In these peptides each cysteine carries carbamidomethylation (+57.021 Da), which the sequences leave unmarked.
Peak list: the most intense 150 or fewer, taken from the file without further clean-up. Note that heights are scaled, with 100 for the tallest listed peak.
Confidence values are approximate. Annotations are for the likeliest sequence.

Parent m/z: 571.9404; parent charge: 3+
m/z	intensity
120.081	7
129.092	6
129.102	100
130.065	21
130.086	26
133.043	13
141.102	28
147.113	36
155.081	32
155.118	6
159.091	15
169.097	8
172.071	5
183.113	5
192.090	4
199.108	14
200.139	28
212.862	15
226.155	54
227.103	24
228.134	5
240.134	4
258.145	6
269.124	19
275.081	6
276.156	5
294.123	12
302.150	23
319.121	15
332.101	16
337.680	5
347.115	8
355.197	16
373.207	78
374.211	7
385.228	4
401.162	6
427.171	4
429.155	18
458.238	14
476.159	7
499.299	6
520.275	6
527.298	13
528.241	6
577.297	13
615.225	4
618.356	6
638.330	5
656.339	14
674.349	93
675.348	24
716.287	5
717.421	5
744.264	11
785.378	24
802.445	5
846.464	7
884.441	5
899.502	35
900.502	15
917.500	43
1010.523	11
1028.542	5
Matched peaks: 120.081 is immonium F; 129.102 is y1-H2O; 130.086 is y1-NH3; 133.043 is immonium C(cam); 141.102 is a2; 147.113 is y1; 159.091 is immonium W; 169.097 is b2; 258.145 is y2-H2O; 269.124 is int(PGN); 276.156 is y2; 302.150 is int(PGF); 332.101 is int(GNC); 337.680 is y6(2+); 355.197 is y3-H2O; 373.207 is y3; 374.211 is y3 isotope; 429.155 is int(PGNC); 476.159 is int(CWE); 520.275 is y4; 527.298 is int(PKPGF); 528.241 is int(PGFPE); 577.297 is y5; 656.339 is y6-H2O; 674.349 is y6; 675.348 is y6 isotope; 802.445 is y7; 899.502 is y8; 900.502 is y8 isotope; 1010.523 is y9-H2O; 1028.542 is y9
Ranked matches:
1) APGNCWEPKPGFPEK [99%]
Modifications: only the fixed ones; Elemental formula: C78H112N20O22S; Mass error: +0.8 ppm; Order not fixed by the main ion series: A1-P2, G3-W6
Likely co-fragmented peptide: NIAEVTTAVAR [z=2] - 228.134 is b2; 618.356 is y6; 717.421 is y7; 846.464 is y8; 917.500 is y9

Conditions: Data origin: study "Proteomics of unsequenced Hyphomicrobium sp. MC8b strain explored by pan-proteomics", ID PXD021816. Taxon: Hyphomicrobium sp. MC8b. Conditions of this sample: strain: MC8b; material: cells; medium: mineral minimal medium; time: exponential phase; genome: PRJEB40967. Protein cleavage by trypsin. Spectrometer: Q Exactive HF.